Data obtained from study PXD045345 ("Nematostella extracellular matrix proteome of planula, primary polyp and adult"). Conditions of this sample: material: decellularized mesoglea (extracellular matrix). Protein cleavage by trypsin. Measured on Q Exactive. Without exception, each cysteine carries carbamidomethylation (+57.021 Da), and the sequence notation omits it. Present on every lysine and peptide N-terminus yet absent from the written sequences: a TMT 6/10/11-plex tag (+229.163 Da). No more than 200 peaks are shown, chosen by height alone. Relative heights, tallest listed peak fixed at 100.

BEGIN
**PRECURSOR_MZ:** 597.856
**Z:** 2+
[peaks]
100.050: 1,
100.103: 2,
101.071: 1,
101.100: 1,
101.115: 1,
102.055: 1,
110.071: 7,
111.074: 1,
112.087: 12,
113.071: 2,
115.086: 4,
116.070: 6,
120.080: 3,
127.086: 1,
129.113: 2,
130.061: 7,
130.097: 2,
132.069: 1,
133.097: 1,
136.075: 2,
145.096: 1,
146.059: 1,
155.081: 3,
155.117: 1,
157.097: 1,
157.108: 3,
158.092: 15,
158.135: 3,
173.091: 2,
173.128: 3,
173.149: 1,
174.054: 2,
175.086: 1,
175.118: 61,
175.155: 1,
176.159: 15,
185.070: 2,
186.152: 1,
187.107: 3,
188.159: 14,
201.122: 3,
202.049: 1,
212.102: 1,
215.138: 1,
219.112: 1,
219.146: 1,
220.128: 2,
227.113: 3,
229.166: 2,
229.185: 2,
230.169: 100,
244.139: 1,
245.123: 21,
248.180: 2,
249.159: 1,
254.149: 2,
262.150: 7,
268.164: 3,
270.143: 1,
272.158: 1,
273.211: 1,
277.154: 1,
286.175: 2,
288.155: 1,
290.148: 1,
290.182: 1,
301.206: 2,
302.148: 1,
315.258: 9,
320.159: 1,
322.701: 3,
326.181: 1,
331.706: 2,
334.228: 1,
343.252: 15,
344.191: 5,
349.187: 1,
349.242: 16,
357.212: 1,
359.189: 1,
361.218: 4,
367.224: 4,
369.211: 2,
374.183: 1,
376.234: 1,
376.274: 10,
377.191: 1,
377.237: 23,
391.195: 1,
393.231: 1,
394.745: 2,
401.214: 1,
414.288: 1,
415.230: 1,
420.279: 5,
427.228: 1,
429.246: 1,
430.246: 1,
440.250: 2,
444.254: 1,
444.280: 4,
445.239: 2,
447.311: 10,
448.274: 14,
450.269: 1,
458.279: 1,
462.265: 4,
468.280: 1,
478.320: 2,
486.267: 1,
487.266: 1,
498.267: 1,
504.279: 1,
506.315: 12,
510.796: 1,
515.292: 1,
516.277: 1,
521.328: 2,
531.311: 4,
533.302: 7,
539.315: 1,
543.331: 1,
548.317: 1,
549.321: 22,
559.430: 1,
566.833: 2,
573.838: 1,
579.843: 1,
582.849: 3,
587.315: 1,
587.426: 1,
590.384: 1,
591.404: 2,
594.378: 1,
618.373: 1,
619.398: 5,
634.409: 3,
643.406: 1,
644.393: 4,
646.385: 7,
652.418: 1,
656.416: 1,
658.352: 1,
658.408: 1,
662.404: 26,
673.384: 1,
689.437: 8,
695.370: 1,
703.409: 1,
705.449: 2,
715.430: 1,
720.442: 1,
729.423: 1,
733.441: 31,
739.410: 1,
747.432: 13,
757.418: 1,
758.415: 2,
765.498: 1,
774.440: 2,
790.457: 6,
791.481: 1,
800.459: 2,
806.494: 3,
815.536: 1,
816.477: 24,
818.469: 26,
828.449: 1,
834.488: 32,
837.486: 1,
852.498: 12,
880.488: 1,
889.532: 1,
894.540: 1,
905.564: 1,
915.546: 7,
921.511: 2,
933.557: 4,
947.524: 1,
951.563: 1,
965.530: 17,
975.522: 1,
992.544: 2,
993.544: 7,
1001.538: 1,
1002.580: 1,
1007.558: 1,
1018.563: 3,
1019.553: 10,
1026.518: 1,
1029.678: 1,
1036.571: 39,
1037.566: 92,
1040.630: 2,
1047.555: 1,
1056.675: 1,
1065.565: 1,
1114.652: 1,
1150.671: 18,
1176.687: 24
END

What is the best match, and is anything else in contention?
FATLATVSR
Est. probability: 0.99

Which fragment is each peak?
230.169 = whole tag, 175.118 = y1, 834.488 = b6, 733.441 = b5, 662.404 = b4, 818.469 = y8, 816.477 = b6-H2O, 377.237 = b1, 549.321 = b3, 245.123 = y2-NH3, 349.242 = a1, 158.092 = y1-NH3, 448.274 = b2, 747.432 = y7, 112.087 = immonium R-NH3, 262.150 = y2, 533.302 = y5, 646.385 = y6, 915.546 = b7-H2O, 420.279 = a2, 344.191 = y3-NH3, 361.218 = y3, 531.311 = b3-H2O, 644.393 = b4-H2O, 462.265 = y4, 933.557 = b7, 173.128 = int(TV-CO), 268.164 = int(ATL-H2O), 120.080 = immonium F, 634.409 = a4, 806.494 = a6, 155.081 = int(AT-H2O), 187.107 = int(VS), 157.108 = y1-H2O, 201.122 = int(TV), 173.091 = int(AT), 286.175 = int(ATL), 800.459 = y8-H2O, 445.239 = y4-NH3, 521.328 = a3, 129.113 = immonium R, 254.149 = int(ATV-H2O), 705.449 = a5, 357.212 = int(ATLA), 516.277 = y5-NH3, 905.564 = a7, 1002.580 = b8-H2O, 244.139 = y2-H2O, 729.423 = y7-H2O, 288.155 = int(TVS), 215.138 = int(TL), 715.430 = b5-H2O, 145.096 = int(AT-CO), 444.254 = y4-H2O, 515.292 = y5-H2O, 270.143 = int(TVS-H2O), 359.189 = int(ATVS), 272.158 = int(ATV)

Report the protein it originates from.
Dynein heavy chain, cytoplasmic (NEMVEDRAFT_v1g241316, A7RXA1), residues 2352 to 2360.